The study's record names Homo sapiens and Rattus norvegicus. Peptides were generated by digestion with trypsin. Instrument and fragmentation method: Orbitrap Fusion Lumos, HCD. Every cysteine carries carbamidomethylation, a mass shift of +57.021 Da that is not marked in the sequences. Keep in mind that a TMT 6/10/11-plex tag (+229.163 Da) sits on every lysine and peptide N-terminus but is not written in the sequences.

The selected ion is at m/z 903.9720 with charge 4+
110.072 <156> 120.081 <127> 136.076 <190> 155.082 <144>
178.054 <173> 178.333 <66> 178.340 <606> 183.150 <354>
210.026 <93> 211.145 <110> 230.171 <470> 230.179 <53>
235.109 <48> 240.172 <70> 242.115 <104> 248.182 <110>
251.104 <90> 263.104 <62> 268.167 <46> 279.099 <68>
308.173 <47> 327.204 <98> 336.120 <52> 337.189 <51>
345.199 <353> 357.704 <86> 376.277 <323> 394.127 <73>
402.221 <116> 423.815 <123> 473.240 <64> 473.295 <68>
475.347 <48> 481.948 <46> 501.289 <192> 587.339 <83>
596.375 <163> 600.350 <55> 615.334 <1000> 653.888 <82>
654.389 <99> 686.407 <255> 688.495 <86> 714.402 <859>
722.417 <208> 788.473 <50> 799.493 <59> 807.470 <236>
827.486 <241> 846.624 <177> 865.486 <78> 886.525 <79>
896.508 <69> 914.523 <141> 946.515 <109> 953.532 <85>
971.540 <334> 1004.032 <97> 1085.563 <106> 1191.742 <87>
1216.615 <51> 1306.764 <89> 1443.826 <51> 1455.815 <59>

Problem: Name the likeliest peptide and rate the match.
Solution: N(+0.98)GVNVISGPIFDYDYDGLHDTEDKIK
Probability correct: 99%

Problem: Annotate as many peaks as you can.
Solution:
mz,ion
110.072,imm(H)
120.081,imm(F)
136.076,imm(Y)
155.082,GP internal
183.150,PI-CO internal
211.145,PI internal
230.171,cleaved tag
235.109,FD-CO internal
242.115,SGP internal
251.104,DY-CO internal
263.104,FD internal
268.167,GPI internal
279.099,DY internal
308.173,GLH internal
327.204,NVI internal
336.120,YDG internal
345.199,b1
376.277,y1
394.127,DYD internal
402.221,b2
423.815,y3²⁺
473.240,PIFD internal
473.295,a3
481.948,y8³⁺
501.289,b3
587.339,a4
596.375,y6²⁺
615.334,b4
653.888,y7²⁺
654.389,y7²⁺ M+1
686.407,a5
714.402,b5
722.417,y8²⁺
799.493,a6
807.470,y10²⁺
827.486,b6
846.624,y3
886.525,a7
896.508,b7-H2O
914.523,b7
946.515,y12²⁺
953.532,b8-H2O
971.540,b8
1004.032,y13²⁺
1085.563,y14²⁺
1191.742,y6
1216.615,y16²⁺
1306.764,y7
1443.826,y8

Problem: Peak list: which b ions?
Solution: b1, b2, b3, b4, b5, b6, b7 and b8.

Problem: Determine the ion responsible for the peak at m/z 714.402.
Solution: m/z 714.402 represents b5, namely the first 5 residues (NGVNV), charge 1+.

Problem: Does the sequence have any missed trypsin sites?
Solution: n = 1; after K24.

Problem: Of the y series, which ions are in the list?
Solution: y1, y3, y6, y7, y8, y10, y12, y13, y14 and y16.